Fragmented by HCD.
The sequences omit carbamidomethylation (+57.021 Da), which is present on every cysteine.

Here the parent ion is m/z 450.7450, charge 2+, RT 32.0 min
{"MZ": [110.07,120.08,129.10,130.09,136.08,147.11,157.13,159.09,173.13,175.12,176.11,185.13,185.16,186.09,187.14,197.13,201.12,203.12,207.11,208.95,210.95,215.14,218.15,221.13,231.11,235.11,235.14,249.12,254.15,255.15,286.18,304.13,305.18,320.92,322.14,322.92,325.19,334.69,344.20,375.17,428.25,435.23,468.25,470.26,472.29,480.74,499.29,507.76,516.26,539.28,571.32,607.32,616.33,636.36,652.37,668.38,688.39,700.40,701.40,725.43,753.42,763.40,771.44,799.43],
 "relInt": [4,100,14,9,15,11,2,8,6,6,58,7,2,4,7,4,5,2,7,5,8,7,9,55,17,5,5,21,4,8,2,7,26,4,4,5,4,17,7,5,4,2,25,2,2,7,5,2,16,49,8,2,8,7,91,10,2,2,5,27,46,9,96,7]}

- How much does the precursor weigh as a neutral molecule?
  With 1.00728 as the proton mass, (m/z − 1.00728) × 2 = 899.475 Da.

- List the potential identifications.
  FTLAYSAK
ID confidence: firm

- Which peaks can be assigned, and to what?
  147.11: y1, 218.15: y2, 305.18: y3, 468.25: y4, 539.28: y5, 652.37: y6, 753.42: y7, 249.12: b2, 129.10: y1-H2O, 130.09: y1-NH3, 201.12: y2-NH3, 231.11: b2-H2O, 344.20: b3-H2O, 221.13: a2, 157.13: int(LA-CO), 185.13: int(LA), 187.14: int(TL-CO), 197.13: int(TL-H2O), 207.11: int(AY-CO), 215.14: int(TL), 235.11: int(AY), 286.18: int(TLA), 304.13: int(AYS-H2O), 322.14: int(AYS), 120.08: imm(F), 136.08: imm(Y)

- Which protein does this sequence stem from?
  Ecto-ADP-ribosyltransferase 3 (ART3, Q13508), residues 183 to 190.

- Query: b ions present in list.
  b2.